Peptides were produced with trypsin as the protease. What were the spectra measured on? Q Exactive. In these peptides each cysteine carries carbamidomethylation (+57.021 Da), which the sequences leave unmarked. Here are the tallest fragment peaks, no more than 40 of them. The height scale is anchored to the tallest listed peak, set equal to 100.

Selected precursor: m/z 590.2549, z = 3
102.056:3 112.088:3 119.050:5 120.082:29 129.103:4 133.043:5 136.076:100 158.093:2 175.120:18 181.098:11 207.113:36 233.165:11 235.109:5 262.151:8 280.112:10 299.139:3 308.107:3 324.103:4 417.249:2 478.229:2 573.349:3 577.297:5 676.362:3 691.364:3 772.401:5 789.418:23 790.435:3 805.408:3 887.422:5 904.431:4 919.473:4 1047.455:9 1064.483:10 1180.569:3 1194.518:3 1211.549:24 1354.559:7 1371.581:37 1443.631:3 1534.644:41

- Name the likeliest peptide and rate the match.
  * AYYCFCDSERLER, very high, 99%

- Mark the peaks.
  102.06 = imm E; 112.09 = imm R-NH3; 120.08 = imm F; 133.04 = imm C(cam); 136.08 = imm Y; 158.09 = y1-NH3; 175.12 = y1; 207.11 = a2; 235.11 = b2; 280.11 = internal CF-CO; 308.11 = internal CF; 324.10 = internal YC; 417.25 = y3; 573.35 = y4; 772.40 = y6-NH3; 789.42 = y6; 887.42 = y7-NH3; 1047.46 = y8-NH3; 1064.48 = y8; 1194.52 = y9-NH3; 1211.55 = y9; 1354.56 = y10-NH3; 1371.58 = y10; 1534.64 = y11
Probably mixed in: TEKQFAEMEVVTDSR, charge 3, m/z 590.62; its peaks: 262.15 = y2; 478.23 = y4; 577.30 = y5; 676.36 = y6; 805.41 = y7